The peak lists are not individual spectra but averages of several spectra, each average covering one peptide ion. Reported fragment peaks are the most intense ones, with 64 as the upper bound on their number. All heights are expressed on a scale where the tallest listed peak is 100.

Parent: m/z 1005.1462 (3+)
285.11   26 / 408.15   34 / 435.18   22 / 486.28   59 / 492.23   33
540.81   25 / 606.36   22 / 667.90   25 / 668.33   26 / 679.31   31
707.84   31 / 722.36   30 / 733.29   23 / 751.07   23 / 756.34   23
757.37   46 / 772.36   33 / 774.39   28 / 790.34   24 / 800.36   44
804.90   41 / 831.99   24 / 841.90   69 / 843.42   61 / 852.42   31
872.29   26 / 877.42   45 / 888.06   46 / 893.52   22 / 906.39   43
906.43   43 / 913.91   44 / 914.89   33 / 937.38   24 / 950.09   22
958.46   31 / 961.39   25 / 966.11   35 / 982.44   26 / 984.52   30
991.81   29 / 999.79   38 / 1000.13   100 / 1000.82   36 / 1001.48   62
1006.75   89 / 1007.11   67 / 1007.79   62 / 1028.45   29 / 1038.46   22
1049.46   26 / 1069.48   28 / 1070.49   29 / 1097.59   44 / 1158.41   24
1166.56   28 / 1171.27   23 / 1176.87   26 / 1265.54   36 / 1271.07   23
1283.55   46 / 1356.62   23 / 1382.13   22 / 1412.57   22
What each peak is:
906.43 → y8
1069.48 → y9 +Y
486.28 → b5
774.39 → b8 +SNS
984.52 → b10 +PI
1097.59 → b11 +I
757.37 → b8-NH3
1070.49 → y9 isotope
Peptide call: VSSVISNSPIILNVDC(+57.02)DMYSNNSDTIR, probability 60%

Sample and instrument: The sample is from Zea mays. Precursors were fragmented using CID.